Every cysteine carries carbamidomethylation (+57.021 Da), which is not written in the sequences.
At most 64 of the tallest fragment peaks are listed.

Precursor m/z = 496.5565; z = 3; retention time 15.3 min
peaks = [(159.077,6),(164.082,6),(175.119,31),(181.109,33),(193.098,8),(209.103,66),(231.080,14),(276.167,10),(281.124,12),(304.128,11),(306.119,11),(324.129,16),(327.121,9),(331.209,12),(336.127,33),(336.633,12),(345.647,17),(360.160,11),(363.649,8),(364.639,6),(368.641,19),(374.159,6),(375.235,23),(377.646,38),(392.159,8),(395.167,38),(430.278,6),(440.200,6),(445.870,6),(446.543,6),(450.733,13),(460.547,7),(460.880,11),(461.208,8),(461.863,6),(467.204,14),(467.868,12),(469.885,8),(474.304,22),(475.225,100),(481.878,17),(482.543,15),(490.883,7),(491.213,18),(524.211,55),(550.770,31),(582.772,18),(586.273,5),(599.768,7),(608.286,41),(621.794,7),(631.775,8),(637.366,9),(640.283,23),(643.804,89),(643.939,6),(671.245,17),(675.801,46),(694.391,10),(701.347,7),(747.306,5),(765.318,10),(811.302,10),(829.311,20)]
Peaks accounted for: no assignments
Call: no reliable match

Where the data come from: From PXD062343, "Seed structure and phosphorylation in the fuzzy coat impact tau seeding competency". Sample source (organism): Homo sapiens. Conditions of this sample: treatment: GSK3 beta + SAPK4 (MAPK13) + CK1 delta kinases. Proteolysis: trypsin. MS2 spectra: HCD, acquired on Orbitrap Exploris 480.